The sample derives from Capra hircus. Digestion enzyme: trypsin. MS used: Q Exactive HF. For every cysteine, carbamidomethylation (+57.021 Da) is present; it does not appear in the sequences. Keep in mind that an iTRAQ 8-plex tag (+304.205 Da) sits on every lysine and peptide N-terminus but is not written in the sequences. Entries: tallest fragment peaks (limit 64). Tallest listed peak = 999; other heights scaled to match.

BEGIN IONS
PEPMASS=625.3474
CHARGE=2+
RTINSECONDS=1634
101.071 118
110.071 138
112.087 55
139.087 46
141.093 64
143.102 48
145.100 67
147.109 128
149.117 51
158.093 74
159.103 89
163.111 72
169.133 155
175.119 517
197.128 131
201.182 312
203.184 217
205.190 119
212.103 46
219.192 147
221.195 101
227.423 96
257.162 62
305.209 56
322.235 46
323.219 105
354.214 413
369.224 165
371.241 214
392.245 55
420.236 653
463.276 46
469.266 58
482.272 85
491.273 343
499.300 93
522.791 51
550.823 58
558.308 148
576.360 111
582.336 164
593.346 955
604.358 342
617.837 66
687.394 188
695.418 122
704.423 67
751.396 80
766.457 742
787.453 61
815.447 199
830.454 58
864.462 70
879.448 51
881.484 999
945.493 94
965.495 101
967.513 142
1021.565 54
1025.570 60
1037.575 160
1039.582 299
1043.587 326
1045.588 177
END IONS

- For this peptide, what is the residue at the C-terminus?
  Arginine (R)

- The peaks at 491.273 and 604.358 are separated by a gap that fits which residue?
  Gap of 113.085 observed, consistent with residue mass 113.084 for leucine or isoleucine (L/I).

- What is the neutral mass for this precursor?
  Computed: 1248.680 Da. Method: (m/z − 1.00728) × 2.

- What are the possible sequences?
  - DALM(ox)QPVR, 99%

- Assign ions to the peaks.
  [(593.35, "parent-64(2+)"), (766.46, "y7-64"), (420.24, "b1"), (175.12, "y1"), (354.21, "y3-17"), (491.27, "b2"), (604.36, "b3"), (371.24, "y3"), (687.39, "b4-64"), (582.34, "y5-64"), (695.42, "y6-64"), (101.07, "imm(Q)"), (576.36, "a3"), (499.30, "y4"), (482.27, "y4-17"), (751.40, "b4"), (158.09, "y1-17"), (257.16, "y2-17"), (830.45, "y7"), (112.09, "imm(R-17)"), (392.25, "a1"), (879.45, "b5"), (463.28, "a2")]

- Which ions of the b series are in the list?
  b1, b2, b3, b4 and b5.

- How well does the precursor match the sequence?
  With a calculated m/z of 625.3474, the error comes to -0.1 ppm.

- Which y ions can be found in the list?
  y1, y3, y4 and y7.

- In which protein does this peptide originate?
  vesicle-fusing ATPase (VPS4B, A0A8C2PLJ1), residues 379 to 386.